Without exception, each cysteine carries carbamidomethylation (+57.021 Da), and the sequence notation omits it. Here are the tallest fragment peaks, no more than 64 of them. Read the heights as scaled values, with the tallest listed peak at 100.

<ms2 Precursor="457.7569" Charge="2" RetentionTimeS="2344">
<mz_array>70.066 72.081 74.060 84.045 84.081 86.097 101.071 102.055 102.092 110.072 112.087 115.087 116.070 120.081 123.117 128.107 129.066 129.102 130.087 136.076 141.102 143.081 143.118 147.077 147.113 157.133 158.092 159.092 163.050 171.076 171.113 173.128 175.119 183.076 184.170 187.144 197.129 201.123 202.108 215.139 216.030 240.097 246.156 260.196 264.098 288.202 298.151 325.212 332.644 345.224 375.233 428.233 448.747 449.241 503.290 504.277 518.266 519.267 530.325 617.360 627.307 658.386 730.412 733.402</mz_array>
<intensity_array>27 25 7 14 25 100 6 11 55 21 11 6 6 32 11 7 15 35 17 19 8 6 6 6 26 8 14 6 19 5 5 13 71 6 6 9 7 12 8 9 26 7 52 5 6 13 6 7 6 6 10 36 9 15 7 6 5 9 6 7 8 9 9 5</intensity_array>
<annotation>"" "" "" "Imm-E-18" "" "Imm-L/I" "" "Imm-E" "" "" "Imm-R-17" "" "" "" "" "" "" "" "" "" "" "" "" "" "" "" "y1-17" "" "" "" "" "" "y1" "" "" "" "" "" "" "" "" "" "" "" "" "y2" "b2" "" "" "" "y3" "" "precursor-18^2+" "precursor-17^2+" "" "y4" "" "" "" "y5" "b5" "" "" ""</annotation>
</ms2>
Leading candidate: [Delta:H(2)C(2)]-RDLESLR
Match probability: 75%

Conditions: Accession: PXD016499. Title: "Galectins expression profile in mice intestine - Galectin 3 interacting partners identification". Source species: Mus musculus. Sample conditions: strain: C57BL/6; material: jejunum enterocytes. Protease for the digest: trypsin. Fragmentation technique: HCD.